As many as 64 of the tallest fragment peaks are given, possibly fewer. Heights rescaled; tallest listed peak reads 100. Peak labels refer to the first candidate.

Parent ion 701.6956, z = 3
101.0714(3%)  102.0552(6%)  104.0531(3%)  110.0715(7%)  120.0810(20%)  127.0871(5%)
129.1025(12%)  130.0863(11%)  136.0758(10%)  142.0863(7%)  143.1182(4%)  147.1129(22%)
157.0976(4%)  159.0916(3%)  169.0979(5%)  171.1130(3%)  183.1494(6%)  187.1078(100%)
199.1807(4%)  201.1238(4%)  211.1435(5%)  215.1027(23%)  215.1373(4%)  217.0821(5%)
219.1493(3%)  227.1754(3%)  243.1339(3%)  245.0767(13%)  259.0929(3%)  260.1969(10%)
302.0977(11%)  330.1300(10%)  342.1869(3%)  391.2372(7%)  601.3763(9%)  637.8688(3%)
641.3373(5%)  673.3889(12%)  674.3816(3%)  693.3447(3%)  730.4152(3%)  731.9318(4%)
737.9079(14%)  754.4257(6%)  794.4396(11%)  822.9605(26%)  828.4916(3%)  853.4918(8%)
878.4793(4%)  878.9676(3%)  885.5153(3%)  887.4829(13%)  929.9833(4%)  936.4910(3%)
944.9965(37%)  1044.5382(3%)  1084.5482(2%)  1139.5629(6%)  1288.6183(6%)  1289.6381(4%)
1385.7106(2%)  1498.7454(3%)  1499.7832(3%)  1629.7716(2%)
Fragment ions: 147.11 y1 | 260.20 y2 | 391.24 y3 | 601.38 y5 | 637.87 y11++ | 673.39 y12++ | 737.91 y13++ | 822.96 y15++ | 887.48 y16++ | 945.00 y17++ | 215.10 b2 | 330.13 b3 | 129.10 y1-H2O | 130.09 y1-NH3 | 878.48 y16-H2O++ | 878.97 y16-NH3++ | 936.49 y17-NH3++ | 187.11 a2 | 143.12 internal-GL-CO | 171.11 internal-GL | 183.15 internal-PL-CO | 211.14 internal-PL | 215.14 internal-LE-CO | 217.08 internal-DE-CO | 243.13 internal-LE | 245.08 internal-DE | 302.10 internal-DEG | 342.19 internal-PLM | 102.06 immonium E | 104.05 immonium M | 120.08 immonium F
Candidates:
1) DVDEGLEAAERIGFPLMIK, 0.99
Modifications: none; Formula: C93H151N23O30S; Error: -3.2 ppm; Protein match: Acetyl-CoA carboxylase 2 (ACACB, O00763); Location: 436-454; Taxon: Homo sapiens; Precursor neutral mass: 2102.065 Da

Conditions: In terms of species, the sample is from Homo sapiens. Conditions of this sample: method: Q Exactive, LC-MS/MS. Protein cleavage by trypsin. The technique used to fragment the peptides was HCD.